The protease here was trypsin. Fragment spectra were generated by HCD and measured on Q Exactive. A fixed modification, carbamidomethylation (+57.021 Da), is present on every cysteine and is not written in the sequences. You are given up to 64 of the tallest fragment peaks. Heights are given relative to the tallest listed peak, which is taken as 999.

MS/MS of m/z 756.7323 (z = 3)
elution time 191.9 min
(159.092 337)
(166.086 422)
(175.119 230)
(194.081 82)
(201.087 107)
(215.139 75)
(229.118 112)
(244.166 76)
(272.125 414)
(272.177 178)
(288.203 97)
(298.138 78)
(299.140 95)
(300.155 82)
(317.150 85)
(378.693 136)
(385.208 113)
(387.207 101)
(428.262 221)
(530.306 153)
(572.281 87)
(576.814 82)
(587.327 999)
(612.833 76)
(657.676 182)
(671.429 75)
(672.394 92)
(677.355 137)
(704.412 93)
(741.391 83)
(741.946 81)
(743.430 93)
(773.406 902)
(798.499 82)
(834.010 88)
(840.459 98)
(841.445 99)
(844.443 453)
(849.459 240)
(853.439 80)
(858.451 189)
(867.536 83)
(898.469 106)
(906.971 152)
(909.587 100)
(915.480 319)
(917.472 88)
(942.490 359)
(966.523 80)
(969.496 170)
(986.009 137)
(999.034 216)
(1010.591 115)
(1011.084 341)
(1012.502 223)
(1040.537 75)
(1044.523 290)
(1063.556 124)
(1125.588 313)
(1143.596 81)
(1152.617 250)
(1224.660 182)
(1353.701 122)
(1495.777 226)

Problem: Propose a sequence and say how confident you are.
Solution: AAEIADIRGDIVEAAWGNQIR
Conf.: 0.99
Alternatives: none

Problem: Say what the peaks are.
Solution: 159.092: imm. W; 175.119: y1; 201.087: internal-AE; 229.118: internal-DI; 272.125: b3; 288.203: y2; 300.155: internal-IAD; 378.693: y6-NH3^2; 385.208: b4; 387.207: y6^2; 530.306: y4; 587.327: y5; 612.833: b12^2; 677.355: b13^2; 773.406: y6; 840.459: b8; 844.443: y7; 849.459: y15^2; 906.971: y16^2; 915.480: y8; 942.490: y17^2; 999.034: y18^2; 1012.502: b10; 1044.523: y9; 1063.556: y19^2; 1125.588: b11; 1143.596: y10; 1224.660: b12; 1353.701: b13; 1495.777: b15